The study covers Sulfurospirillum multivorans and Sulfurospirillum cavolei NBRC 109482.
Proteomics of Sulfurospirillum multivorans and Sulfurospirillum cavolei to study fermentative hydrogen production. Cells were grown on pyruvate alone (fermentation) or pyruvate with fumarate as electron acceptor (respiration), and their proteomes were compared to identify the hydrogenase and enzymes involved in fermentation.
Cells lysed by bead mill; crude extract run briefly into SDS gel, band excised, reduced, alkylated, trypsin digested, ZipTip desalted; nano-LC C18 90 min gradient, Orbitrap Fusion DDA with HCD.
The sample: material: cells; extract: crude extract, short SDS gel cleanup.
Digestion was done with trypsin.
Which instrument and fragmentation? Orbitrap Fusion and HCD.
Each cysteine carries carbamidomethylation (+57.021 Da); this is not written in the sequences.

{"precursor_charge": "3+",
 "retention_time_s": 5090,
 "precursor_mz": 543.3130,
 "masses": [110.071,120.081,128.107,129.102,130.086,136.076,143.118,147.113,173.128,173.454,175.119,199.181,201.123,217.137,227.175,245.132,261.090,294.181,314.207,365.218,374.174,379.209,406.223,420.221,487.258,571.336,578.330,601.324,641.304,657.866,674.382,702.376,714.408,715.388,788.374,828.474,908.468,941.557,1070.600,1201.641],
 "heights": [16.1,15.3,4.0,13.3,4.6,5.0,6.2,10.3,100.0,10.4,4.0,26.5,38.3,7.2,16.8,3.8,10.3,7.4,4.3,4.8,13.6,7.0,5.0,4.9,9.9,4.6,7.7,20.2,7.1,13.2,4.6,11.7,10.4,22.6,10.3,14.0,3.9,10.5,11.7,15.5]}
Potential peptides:
1. TVIIMELIHNVAFK [0.99]
Modified residues: none
Formula: C76H126N18O19S
Precursor error: +0.3 ppm
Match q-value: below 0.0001
Protein: ATP synthase subunit beta (atpD, A0AA86AK08)
Taxon: Sulfurospirillum multivorans
Ion assignments: y1+ 147.113; y2+ 294.181; y3+ 365.218; y5+ 578.330; y6+ 715.388; y7+ 828.474; y8+ 941.557; y9+ 1070.600; y10+ 1201.641; y10++ 601.324; y11++ 657.866; y12++ 714.408; b2+ 201.123; b3+ 314.207; y1-H2O+ 129.102; y1-NH3+ 130.086; y7-NH3++ 406.223; a2+ 173.128; internal-II-CO 199.181; internal-IM-CO 217.137; internal-II 227.175; internal-IM 245.132; internal-ME 261.090; internal-IME 374.174; internal-IIME 487.258; H immonium 110.071; F immonium 120.081